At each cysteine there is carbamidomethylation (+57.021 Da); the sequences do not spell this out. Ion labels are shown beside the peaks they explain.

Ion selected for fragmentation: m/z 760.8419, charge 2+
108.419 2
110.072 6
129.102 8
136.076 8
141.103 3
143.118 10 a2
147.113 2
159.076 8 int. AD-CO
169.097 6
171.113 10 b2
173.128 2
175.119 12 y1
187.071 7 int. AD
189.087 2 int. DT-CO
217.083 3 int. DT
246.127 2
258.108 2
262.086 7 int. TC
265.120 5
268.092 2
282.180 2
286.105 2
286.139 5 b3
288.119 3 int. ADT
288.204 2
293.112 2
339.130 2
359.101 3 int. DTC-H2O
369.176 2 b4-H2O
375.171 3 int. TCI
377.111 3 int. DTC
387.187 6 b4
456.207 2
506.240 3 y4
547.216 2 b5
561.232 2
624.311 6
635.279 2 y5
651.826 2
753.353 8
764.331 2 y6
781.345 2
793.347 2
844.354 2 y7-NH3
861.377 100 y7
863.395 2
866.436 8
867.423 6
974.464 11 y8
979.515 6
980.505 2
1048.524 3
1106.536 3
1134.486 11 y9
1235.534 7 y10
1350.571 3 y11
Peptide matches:
#1 VADTCIPEEEAMR (confidence 0.99)
Elemental formula: C61H101N17O24S2
Theoretical neutral mass: 1519.6647 Da
Matched intensity: 67%
Cleavages seen: 9 of 12
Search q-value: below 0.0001
Source protein: Deoxyhypusine synthase family protein (MXAN_2140, Q1DAG0)
Location: 112-124
Species: Myxococcus xanthus
Precursor neutral mass: 1519.669 Da

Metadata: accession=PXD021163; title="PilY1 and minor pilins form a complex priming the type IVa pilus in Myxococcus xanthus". The sample was sourced from Myxococcus xanthus DK 1622. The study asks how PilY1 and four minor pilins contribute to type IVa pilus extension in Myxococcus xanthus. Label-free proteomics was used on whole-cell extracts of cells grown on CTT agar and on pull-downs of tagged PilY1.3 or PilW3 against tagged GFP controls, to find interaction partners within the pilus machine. Sample conditions: strain: DK1622 derivative. Digested with trypsin. Acquisition was done on Q Exactive.